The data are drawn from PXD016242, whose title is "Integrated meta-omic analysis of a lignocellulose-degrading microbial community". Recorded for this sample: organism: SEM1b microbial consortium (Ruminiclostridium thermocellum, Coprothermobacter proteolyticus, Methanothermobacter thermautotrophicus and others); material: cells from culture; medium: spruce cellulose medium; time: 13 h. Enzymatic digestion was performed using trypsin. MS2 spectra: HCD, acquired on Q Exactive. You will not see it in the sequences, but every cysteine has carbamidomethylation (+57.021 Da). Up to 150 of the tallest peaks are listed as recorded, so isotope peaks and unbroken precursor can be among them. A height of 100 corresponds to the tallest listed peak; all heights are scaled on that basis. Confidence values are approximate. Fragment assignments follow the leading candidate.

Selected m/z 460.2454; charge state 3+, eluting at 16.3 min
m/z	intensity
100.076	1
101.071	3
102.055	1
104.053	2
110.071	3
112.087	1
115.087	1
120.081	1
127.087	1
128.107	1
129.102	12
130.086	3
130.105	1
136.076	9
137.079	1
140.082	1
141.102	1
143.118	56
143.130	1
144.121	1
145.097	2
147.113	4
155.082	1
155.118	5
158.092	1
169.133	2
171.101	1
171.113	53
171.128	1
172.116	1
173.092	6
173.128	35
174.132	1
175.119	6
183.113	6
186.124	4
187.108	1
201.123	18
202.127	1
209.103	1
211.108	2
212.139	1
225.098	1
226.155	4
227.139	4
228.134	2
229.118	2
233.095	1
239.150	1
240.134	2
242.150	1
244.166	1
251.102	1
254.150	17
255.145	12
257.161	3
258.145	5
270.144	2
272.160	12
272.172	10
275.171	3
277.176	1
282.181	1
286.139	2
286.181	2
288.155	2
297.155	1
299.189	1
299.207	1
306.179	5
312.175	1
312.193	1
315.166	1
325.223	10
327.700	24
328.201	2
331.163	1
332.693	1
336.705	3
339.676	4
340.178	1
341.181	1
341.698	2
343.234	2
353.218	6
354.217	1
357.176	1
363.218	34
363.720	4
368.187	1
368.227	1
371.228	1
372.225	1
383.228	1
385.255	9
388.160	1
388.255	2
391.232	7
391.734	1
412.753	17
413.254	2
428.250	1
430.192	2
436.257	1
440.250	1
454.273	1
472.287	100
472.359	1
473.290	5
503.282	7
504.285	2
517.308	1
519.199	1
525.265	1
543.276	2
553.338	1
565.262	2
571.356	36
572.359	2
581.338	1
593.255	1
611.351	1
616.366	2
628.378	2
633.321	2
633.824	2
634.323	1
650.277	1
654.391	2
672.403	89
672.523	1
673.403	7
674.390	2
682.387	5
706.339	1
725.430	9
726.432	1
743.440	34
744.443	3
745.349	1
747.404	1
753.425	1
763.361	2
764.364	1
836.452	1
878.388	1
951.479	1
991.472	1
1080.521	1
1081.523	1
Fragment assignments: 147.113 y1 | 275.171 y2 | 388.255 y3 | 503.282 y4 | 616.366 y5 | 836.452 y7 | 951.479 y8 | 1080.521 y9 | 633.321 y11^2 | 171.113 b2 | 299.207 b3 | 428.250 b4 | 543.276 b5 | 706.339 b6 | 763.361 b7 | 991.472 b9 | 129.102 y1-H2O | 130.086 y1-NH3 | 257.161 y2-H2O | 258.145 y2-NH3 | 371.228 y3-NH3 | 282.181 b3-NH3 | 141.102 b3-H2O^2 | 525.265 b5-H2O | 745.349 b7-H2O | 143.118 a2 | 286.139 internal-GLD | 297.155 internal-GKE-H2O | 315.166 internal-GKE | 357.176 internal-DIQ | 430.192 internal-GKED | 101.071 imm Q | 102.055 imm E | 136.076 imm Y | 130.105 y1-H2O isotope | 137.079 imm Y isotope | 144.121 a2 isotope | 172.116 b2 isotope | 504.285 y4 isotope | 633.824 y11^2 isotope | 634.323 y11^2 2nd isotope | 764.364 b7 isotope | 1081.523 y9 isotope
ID: LGKEDYGLDIQK
Estimated probability: 99%
Not ruled out: none
Theoretical neutral mass: 1377.7140 Da
Mass error: +0.3 ppm
Intensity explained: 24%
Bond coverage: 11 of 11
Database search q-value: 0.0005
Measured neutral mass: 1377.714 Da